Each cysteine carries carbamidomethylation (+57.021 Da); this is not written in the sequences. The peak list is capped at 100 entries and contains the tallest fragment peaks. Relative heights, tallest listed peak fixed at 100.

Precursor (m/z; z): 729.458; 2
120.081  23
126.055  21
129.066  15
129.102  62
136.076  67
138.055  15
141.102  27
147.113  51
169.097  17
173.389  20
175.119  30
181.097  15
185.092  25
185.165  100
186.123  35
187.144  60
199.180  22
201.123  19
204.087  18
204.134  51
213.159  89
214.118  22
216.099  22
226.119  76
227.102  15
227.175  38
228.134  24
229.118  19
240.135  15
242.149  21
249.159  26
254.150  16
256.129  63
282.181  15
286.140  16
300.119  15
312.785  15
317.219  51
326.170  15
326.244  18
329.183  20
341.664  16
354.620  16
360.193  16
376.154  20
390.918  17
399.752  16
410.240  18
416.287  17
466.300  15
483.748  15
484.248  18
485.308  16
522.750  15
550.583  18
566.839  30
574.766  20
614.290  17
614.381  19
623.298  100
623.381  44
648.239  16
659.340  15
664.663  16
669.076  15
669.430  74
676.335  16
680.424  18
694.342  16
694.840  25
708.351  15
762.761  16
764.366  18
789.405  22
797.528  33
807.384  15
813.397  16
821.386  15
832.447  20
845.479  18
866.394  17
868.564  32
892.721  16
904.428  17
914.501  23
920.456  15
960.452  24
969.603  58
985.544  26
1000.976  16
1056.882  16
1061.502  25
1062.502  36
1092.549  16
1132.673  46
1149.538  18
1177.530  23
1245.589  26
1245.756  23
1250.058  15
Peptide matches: {"LIVYTAKPGVVIGK": "confident, 99%"}
Chemical formula: C70H120N16O17; Calculated mass: 1456.9017 Da; Intensity explained: 28%; Bonds covered: 10 of 13; Precursor neutral mass: 1456.901 Da; Stretches of unproven order: P8-V10
Fragment ions: 129.102 -> y1-H2O+; 136.076 -> imm. Y; 147.113 -> y1+; 186.123 -> y2-H2O+; 199.180 -> a2+; 204.134 -> y2+; 227.175 -> b2+; 254.150 -> int. PGV; 317.219 -> y3+; 326.244 -> b3+; 416.287 -> y4+; 466.300 -> int. PGVVI; 485.308 -> y10++; 566.839 -> y11++; 669.430 -> y7+; 797.528 -> y8+; 868.564 -> y9+; 969.603 -> y10+; 1132.673 -> y11+

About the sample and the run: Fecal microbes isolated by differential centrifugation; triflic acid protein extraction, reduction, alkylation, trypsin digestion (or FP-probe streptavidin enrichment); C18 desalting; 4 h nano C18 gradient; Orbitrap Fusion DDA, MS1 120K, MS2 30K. Recorded for this sample: organism: human gut microbiota; material: fecal microbes (stool). Protease: trypsin. Instrument used: Orbitrap Fusion. Fragmentation used: HCD.